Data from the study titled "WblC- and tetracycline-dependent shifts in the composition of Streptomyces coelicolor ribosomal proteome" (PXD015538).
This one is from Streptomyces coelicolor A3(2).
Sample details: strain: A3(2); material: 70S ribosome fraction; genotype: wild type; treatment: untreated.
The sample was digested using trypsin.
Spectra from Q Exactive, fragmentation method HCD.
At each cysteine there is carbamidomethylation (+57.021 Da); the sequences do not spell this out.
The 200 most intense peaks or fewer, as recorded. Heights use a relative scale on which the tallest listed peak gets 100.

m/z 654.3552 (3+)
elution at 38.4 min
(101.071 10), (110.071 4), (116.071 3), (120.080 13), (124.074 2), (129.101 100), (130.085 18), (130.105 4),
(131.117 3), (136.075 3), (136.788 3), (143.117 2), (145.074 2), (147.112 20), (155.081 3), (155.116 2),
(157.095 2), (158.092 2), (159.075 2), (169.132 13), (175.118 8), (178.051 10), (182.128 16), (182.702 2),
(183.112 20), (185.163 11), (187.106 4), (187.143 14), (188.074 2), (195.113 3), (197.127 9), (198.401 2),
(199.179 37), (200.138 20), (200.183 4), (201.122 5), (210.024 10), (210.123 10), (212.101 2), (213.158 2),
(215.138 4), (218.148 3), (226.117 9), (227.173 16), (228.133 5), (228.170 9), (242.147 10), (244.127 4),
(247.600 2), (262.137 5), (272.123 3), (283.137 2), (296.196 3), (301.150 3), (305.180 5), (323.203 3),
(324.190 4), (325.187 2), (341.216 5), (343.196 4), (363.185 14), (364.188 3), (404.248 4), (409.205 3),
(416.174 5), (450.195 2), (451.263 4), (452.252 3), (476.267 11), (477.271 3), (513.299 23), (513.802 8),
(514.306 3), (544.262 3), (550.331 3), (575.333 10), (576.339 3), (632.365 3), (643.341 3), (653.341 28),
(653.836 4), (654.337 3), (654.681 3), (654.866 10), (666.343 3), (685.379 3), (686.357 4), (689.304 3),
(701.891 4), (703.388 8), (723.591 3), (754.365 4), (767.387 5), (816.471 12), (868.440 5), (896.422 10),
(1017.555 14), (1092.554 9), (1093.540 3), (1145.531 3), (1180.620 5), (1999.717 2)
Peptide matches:
- LIVKDGDKPVETFDVSAK - 99%
Modified residues: none
Formula: C88H145N21O29
Calculated mass: 1960.0517 Da
Explained intensity: 38%
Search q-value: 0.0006
Protein: Phage tail sheath family protein (SCO4253, Q9L0N8)
Protein positions: 157-174
Species: Streptomyces coelicolor
Neutral mass: 1960.044 Da
Stretches of unproven order: V3-K4, D5-K8, P9-V10, F13-D14
Annotated peaks: 147.112 y1, 218.148 y2, 305.180 y3, 404.248 y4, 666.343 y6, 767.387 y7, 896.422 y8, 1092.554 y10, 754.365 y14 2+, 227.173 b2, 129.101 y1-H2O, 130.085 y1-NH3, 200.138 y2-H2O, 201.122 y2-NH3, 199.179 a2, 301.150 internal KDG, 343.196 internal VKD, 416.174 internal KDGD, 120.080 imm(F), 130.105 y1-H2O iso1, 200.183 a2 iso1